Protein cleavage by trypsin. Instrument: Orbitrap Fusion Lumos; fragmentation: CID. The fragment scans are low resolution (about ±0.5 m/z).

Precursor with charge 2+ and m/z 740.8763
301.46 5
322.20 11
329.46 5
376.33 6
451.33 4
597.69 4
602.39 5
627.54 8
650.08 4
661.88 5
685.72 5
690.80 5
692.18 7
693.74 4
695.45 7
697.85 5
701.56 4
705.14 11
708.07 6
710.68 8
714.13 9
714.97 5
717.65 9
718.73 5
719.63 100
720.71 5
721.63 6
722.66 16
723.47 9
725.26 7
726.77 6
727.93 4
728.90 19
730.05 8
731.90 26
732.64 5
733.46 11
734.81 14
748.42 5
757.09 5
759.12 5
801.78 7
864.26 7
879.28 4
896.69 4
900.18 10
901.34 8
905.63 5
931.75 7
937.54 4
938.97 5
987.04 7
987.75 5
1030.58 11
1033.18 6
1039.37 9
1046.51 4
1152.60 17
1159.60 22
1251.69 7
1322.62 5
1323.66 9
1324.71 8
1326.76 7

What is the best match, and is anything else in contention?
(+229.16)-VLC(+57.02)MPAEEFR - very high, 99%

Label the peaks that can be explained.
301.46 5 ?
322.20 11 y2
329.46 5 ?
376.33 6 ?
451.33 4 y3
597.69 4 ?
602.39 5 b3
627.54 8 ?
650.08 4 ?
661.88 5 ?
685.72 5 ?
690.80 5 ?
692.18 7 ?
693.74 4 ?
695.45 7 ?
697.85 5 ?
701.56 4 ?
705.14 11 ?
708.07 6 ?
710.68 8 ?
714.13 9 ?
714.97 5 ?
717.65 9 ?
718.73 5 ?
719.63 100 ?
720.71 5 ?
721.63 6 ?
722.66 16 ?
723.47 9 ?
725.26 7 ?
726.77 6 ?
727.93 4 ?
728.90 19 ?
730.05 8 ?
731.90 26 precursor-18^2+
732.64 5 ?
733.46 11 b4
734.81 14 ?
748.42 5 y6
757.09 5 ?
759.12 5 ?
801.78 7 ?
864.26 7 ?
879.28 4 ?
896.69 4 ?
900.18 10 ?
901.34 8 ?
905.63 5 ?
931.75 7 ?
937.54 4 ?
938.97 5 ?
987.04 7 ?
987.75 5 ?
1030.58 11 b7
1033.18 6 ?
1039.37 9 y8
1046.51 4 ?
1152.60 17 y9
1159.60 22 b8
1251.69 7 ?
1322.62 5 ?
1323.66 9 ?
1324.71 8 ?
1326.76 7 ?

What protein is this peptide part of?
N-lysine methyltransferase SETD6 (SETD6, Q8TBK2), residues 373 to 382.

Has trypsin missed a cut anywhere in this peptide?
No, none.

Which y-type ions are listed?
y2, y3, y6, y8 and y9.

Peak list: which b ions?
b3, b4, b7 and b8.